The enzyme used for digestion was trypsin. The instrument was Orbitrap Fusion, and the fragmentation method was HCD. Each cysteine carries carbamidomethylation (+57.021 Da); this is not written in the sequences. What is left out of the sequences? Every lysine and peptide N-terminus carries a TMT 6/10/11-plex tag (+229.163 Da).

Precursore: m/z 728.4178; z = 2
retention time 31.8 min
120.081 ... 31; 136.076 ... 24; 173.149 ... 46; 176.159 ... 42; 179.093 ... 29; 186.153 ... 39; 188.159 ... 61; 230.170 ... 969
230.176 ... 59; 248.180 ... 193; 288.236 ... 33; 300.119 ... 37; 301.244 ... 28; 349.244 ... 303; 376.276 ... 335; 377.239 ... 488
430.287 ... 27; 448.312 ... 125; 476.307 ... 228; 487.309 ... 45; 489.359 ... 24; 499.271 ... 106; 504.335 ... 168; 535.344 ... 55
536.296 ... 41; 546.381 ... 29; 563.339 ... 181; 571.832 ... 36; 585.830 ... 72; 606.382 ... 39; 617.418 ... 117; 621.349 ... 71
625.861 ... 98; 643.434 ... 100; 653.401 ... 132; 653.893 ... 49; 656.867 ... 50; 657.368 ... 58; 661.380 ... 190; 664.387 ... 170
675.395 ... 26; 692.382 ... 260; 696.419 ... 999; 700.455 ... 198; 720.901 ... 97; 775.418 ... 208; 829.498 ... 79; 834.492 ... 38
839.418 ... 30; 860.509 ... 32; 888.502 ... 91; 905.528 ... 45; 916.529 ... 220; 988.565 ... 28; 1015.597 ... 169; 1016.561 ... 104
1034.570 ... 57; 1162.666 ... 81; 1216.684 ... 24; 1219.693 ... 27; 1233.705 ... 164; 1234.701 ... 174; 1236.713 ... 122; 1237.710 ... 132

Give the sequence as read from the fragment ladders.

A neutral mass of 1454.821 Da follows from the precursor at m/z 728.4178 with charge 2+.

y ladder, starting at 19.018 for water plus a proton, read from the C-terminus:
y1 376.276: +357.258 = K(+229.16)
y2 504.335: +128.059 = Q
y3 617.418: +113.083 = L/I
From the end of the y ladder to the whole peptide (MH+): 838.41 = unidentified residues

b series | from N-terminus | start H+ (1.007):
b1 377.239: +376.232 = F with the terminal +229.16
b2 476.307: +99.068 = V
b3 563.339: +87.032 = S
b4 692.382: +129.043 = E
b5 839.418: +147.036 = M(+15.99)
Going from the last b ion to the whole peptide (MH+ minus water): 598.40 = unidentified residues

Sequence matched: FVSEM(ox)LQK (theoretical mass 1454.821 Da). The mass differences alone cannot distinguish L from I.

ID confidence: 99%
Annotation: 376.276 y1, 504.335 y2, 617.418 y3, 377.239 b1, 476.307 b2, 563.339 b3, 692.382 b4, 839.418 b5, 487.309 y2-NH3, 700.455 y4-CH4SO, 829.498 y5-CH4SO, 916.529 y6-CH4SO, 1015.597 y7-CH4SO, 775.418 b5-CH4SO, 888.502 b6-CH4SO, 1016.561 b7-CH4SO, 349.244 a1, 448.312 a2, 535.344 a3, 664.387 a4, 696.419 precursor-CH4SO++, 120.081 Imm-F, 230.170 cleaved tag